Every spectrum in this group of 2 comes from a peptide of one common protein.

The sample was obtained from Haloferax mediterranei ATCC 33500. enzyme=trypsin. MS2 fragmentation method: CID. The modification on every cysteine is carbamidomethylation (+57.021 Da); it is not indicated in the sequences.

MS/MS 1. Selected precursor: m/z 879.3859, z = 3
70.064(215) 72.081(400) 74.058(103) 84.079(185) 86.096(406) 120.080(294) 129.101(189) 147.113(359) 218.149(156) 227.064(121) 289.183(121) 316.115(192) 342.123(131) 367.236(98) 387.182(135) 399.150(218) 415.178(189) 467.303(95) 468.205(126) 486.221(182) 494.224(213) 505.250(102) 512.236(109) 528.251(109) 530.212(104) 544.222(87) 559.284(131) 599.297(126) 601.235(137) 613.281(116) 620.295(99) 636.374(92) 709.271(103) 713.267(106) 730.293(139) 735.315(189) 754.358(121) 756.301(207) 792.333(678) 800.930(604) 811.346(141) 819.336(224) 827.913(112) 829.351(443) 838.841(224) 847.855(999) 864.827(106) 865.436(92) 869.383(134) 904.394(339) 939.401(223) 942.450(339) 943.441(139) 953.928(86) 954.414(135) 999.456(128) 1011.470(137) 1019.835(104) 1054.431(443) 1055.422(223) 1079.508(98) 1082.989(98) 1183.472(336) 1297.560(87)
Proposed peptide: AEDVADEVLGPDELEDFGDDTDAAK
Posterior probability: 99%
Marked peaks:
m/z 70.064: immonium P
m/z 72.081: immonium V
m/z 86.096: immonium L/I
m/z 120.080: immonium F
m/z 129.101: y1-H2O
m/z 147.113: y1
m/z 218.149: y2
m/z 289.183: y3
m/z 316.115: b3
m/z 367.236: int. VLGP
m/z 387.182: y4-NH3
m/z 399.150: int. GPDE
m/z 415.178: b4
m/z 468.205: b5-H2O
m/z 486.221: b5
m/z 601.235: b6
m/z 620.295: y6
m/z 730.293: b7
m/z 735.315: y7
m/z 792.333: y8
m/z 811.346: b8-H2O
m/z 819.336: y15^2+
m/z 829.351: b8
m/z 838.841: y16-H2O^2+
m/z 847.855: y16^2+
m/z 904.394: y17^2+
m/z 939.401: y9
m/z 942.450: b9
m/z 953.928: y18^2+
m/z 999.456: b10
m/z 1054.431: y10
m/z 1183.472: y11

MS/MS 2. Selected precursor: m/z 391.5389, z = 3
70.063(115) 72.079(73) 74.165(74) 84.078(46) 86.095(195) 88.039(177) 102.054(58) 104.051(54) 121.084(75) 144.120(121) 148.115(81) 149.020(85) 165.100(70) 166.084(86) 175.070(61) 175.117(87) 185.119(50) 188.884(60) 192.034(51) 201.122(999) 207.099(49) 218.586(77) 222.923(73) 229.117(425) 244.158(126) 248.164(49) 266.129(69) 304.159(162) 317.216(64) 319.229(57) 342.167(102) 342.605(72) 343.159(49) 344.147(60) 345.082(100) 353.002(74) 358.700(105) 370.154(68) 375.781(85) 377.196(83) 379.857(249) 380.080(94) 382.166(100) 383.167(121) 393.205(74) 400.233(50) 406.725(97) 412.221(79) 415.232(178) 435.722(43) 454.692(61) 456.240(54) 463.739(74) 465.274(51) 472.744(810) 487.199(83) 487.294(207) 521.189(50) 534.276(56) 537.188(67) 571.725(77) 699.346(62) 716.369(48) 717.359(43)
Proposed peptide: DLDLNDPSKR
Posterior probability: 95%
Marked peaks:
m/z 70.063: immonium P
m/z 86.095: immonium L/I
m/z 88.039: a1
m/z 175.117: y1
m/z 201.122: a2
m/z 229.117: b2
m/z 343.159: int. DLN
m/z 344.147: b3
m/z 415.232: y7^2+
m/z 463.739: y8-H2O^2+
m/z 472.744: y8^2+
m/z 487.294: y4
m/z 699.346: y6-NH3
m/z 716.369: y6

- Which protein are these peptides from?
  Large ribosomal subunit protein uL1 (rpl1P, I3R885).

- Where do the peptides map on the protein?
  DLDLNDPSKR (33-42), AEDVADEVLGPDELEDFGDDTDAAK (71-95).

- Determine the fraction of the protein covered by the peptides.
  17% of the protein: 35 of 212 residues.